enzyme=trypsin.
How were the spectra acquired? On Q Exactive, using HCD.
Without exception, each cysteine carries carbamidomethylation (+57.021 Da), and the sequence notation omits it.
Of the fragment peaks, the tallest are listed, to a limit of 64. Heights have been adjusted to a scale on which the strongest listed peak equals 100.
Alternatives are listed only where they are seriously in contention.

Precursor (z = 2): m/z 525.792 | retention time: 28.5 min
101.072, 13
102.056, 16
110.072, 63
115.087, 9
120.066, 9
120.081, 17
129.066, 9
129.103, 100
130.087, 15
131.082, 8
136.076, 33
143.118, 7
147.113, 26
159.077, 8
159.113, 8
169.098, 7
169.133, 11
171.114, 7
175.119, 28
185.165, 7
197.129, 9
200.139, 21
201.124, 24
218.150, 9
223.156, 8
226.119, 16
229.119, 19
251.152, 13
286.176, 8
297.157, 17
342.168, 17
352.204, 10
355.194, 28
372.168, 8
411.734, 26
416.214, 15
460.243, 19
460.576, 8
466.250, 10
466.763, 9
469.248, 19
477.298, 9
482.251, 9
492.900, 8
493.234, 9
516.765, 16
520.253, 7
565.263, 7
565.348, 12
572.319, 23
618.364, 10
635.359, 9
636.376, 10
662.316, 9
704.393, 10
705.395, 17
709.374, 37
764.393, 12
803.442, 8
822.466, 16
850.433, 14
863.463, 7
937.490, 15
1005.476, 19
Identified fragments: 120.07 is y(1) | 416.21 is y(4) | 572.32 is y(5) | 709.37 is y(6) | 355.19 is y(6)++ | 822.47 is y(7) | 411.73 is y(7)++ | 937.49 is y(8) | 469.25 is y(8)++ | 229.12 is b(2) | 635.36 is b(5) | 803.44 is b(7) | 102.06 is y(1)-H2O | 460.24 is y(8)-H2O++ | 201.12 is a(2) | 297.16 is internal PAQ | 101.07 is Imm-Q | 110.07 is Imm-H
ID: IDIHRPAQT, probability 99%
Calculated monoisotopic mass: 1049.5618 Da | Bonds covered: 7 of 8 | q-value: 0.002 | Precursor neutral mass: 1049.569 Da | Order not shown by the fragments: P6-A7